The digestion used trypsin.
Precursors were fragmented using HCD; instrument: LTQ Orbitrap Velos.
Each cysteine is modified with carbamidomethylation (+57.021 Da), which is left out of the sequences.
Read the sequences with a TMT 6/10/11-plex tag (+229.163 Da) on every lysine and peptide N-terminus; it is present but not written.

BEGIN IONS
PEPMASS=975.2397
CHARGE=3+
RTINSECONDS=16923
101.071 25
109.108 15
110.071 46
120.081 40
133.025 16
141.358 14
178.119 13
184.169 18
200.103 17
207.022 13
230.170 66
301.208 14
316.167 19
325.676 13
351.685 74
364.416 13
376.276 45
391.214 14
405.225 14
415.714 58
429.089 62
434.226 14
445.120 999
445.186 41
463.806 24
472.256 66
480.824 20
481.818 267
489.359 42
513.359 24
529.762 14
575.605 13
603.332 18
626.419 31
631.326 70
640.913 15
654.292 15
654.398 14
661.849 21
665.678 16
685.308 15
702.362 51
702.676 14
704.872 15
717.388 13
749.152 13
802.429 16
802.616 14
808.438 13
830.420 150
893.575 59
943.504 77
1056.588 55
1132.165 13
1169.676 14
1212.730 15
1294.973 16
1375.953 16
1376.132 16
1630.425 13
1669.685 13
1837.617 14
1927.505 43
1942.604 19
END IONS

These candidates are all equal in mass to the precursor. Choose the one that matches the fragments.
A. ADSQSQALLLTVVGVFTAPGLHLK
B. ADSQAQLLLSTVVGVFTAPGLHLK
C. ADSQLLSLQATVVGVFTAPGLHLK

The answer is B.

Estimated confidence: very strong
Assignments: 830.42 [b6] | 943.50 [b7] | 631.33 [b4] | 230.17 [whole tag] | 893.58 [y6] | 1056.59 [b8] | 702.36 [b5] | 110.07 [Imm-H] | 376.28 [y1] | 489.36 [y2] | 120.08 [Imm-F] | 626.42 [y3] | 101.07 [Imm-Q] | 603.33 [a4] | 802.43 [a6] | 1212.73 [y9] | 1169.68 [b9] | 301.21 [b1] | 405.23 [internal-PGLH]